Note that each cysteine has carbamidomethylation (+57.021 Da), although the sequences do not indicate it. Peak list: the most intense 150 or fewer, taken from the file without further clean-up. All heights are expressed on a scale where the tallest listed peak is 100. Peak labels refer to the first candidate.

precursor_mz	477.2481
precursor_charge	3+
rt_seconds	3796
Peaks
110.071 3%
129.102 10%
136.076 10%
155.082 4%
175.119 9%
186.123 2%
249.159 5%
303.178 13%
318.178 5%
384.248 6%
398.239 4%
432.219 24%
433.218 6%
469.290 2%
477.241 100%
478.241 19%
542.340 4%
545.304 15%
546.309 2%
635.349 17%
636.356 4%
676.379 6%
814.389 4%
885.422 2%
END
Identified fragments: y1 = 175.119 | y2 = 303.178 | y3 = 432.219 | y4 = 545.304 | b2 = 186.123 | b8 = 814.389 | b9 = 885.422 | y3 iso1 = 433.218 | y4 iso1 = 546.309
Peptide call: GKIVEGDDALEQR
How sure: 98%
Modifications: none | Error: +1.1 ppm | Explained intensity: 28% | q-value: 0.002 | Protein: Mannosyltransferase (PP_1780, Q88LZ6) | Position in protein: 768-780 | Species: Pseudomonas putida | Measured neutral mass: 1428.722 Da

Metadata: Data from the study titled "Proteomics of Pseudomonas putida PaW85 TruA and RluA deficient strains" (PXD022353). Origin (species): Pseudomonas putida KT2440. Conditions of this sample: strain: PaW85 (KT2440 isogenic); material: whole cells; genotype: wild type; medium: M9 glucose + casamino acids; time: mid-log phase. Proteins were digested with trypsin. Acquisition was done on LTQ Orbitrap XL.